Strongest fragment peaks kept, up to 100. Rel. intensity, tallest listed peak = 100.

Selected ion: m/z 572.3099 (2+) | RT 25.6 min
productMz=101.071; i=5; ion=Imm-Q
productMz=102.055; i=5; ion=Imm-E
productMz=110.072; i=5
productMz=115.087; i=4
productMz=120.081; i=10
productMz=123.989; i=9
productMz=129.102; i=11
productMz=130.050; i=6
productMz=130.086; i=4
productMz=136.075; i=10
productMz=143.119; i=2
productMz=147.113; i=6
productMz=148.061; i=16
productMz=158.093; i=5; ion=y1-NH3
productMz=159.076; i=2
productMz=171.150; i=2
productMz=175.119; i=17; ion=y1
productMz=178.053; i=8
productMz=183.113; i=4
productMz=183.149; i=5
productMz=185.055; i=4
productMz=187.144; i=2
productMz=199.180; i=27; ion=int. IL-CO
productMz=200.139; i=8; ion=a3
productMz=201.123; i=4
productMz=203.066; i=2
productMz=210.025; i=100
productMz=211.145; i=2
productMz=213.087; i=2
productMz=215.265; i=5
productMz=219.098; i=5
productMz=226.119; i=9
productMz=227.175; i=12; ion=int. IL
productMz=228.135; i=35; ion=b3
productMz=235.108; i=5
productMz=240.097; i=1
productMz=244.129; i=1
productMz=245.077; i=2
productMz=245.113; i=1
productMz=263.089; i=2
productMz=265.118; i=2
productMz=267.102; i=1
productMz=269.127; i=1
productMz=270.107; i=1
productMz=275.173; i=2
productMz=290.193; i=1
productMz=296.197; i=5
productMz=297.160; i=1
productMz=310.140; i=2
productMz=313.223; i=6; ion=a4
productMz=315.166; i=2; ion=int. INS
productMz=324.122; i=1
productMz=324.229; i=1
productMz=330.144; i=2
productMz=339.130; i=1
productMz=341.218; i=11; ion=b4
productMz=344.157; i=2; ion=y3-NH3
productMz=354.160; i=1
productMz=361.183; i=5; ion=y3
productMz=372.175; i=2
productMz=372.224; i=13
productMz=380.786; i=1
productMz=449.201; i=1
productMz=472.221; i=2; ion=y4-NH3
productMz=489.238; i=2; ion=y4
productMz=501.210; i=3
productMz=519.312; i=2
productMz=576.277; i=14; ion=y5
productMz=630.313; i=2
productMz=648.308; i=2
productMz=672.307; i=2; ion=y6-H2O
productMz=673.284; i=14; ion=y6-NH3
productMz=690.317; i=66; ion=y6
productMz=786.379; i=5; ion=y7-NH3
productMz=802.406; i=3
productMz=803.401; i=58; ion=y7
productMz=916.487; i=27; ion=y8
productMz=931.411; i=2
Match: GGILINSQGER
Confidence: secure, 99%
PTMs: none
Chemical formula: C47H82N16O17
Mass error: +0.8 ppm
Matched intensity: 52%
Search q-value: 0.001
Protein: Succinate dehydrogenase [ubiquinone] flavoprotein subunit, mitochondrial (Sdha, Q8K2B3)
Residues: 315-325
Taxon: Mus musculus

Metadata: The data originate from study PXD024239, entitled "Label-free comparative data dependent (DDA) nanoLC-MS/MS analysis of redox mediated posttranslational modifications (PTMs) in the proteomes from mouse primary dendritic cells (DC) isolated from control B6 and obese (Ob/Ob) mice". Source species: Mus musculus. Cleaved with trypsin. Data were collected on Q Exactive HF.